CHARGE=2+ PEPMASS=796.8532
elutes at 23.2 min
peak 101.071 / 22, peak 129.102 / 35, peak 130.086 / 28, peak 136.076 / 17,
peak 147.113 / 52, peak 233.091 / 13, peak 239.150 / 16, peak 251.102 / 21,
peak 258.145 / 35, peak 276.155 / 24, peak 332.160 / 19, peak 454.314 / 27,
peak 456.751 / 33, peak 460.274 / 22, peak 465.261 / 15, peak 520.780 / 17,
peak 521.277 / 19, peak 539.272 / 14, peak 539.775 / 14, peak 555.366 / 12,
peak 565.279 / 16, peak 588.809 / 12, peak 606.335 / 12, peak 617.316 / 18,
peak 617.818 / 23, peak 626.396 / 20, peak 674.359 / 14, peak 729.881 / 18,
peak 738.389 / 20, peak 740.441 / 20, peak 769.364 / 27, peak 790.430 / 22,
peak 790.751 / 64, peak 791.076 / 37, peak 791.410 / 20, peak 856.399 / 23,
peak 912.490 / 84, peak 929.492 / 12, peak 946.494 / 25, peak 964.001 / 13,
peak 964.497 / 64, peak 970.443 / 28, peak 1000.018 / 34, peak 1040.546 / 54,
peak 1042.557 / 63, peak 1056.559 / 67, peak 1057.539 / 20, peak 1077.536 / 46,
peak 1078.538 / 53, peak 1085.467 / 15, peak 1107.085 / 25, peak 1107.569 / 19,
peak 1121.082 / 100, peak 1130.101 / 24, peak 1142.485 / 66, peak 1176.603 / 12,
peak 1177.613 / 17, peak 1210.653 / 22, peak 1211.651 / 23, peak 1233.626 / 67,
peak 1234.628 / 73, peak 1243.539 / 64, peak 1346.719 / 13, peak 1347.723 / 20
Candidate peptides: {"YSVTGDNSGFTGTMR": "confident, 99%"}
Mods: none; Elemental formula: C66H101N19O25S; Monoisotopic mass: 1591.6937 Da; Share of listed intensity explained: 16%; From protein: Outer membrane autotransporter barrel domain protein (Amuc_0584, B2UPE4); Taxon: Akkermansia muciniphila
Peak annotations: 1142.485 y11; 1243.539 y12; 970.443 y9; 769.364 y7; 856.399 y8; 251.102 b2; 332.160 b3-H2O; 136.076 imm Y; 565.279 y5; 1085.467 y10; 233.091 b2-H2O
Likely also present: VRVVTANGDQLGVMNTRDALEK/3 at m/z 796.09, with 147.113 y1; 276.155 y2; 454.314 b4; 460.274 y4; 626.396 b6; 740.441 b7; 912.490 b9; 946.494 y8; 1040.546 b10; 1077.536 y9; 1176.603 y10; 1210.653 b12; 1233.626 y11

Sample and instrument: The sample originates from Akkermansia muciniphila ATCC BAA-835. The sample: strain: MucT (ATCC BAA-835); material: cells; medium: basal medium; treatment: vehicle control; time: 21 h. The peptides come from proteins digested with trypsin. The fragmentation method was HCD, and the measurements were made on Orbitrap Exploris 480.